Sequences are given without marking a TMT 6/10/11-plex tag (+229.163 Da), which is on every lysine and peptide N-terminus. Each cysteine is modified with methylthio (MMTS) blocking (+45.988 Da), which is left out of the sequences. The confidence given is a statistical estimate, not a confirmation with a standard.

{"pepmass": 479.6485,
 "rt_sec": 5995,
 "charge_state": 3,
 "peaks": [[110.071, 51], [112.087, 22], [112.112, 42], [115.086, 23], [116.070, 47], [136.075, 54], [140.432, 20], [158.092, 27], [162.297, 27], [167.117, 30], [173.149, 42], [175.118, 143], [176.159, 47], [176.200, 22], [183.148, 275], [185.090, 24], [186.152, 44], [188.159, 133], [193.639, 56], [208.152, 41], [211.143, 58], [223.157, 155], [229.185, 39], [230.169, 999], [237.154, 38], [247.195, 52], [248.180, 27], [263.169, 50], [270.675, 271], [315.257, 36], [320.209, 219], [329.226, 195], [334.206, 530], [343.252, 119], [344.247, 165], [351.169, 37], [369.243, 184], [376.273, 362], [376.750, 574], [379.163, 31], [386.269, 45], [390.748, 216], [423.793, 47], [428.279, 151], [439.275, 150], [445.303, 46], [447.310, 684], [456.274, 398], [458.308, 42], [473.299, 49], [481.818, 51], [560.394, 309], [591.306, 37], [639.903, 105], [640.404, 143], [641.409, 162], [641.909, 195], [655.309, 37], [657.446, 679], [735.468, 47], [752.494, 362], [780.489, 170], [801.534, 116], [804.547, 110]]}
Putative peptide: RSPPIPLAK
How sure: secure, 99%
PTMs: only the fixed ones
Elemental formula: C61[13C]8H119N15[15N]2O15
Calculated mass: 1435.9281 Da
Matched intensity: 59%
Backbone bonds with an ion: 7 of 8
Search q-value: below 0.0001
Annotated peaks:
376.27 y1+ +K
447.31 y2+ +A
560.39 y3+ +L
657.45 y4+ +P
329.23 y4++
386.27 b1+ +R
193.64 b1++
473.30 b2+ +S
237.15 b2++
334.21 b4++ +PP
780.49 b5+ +I
390.75 b5++
439.28 b6++ +P
456.27 b2-NH3+
445.30 a2+
752.49 a5+
183.15 int PI-CO
185.09 int SP
211.14 int PI
112.09 imm(R-NH3)
230.17 intact tag

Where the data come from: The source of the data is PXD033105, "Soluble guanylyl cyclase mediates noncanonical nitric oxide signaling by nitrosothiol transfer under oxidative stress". The study covers Mus musculus and Rattus norvegicus. Enzyme used for proteolysis: trypsin. MS/MS acquired on Q Exactive HF.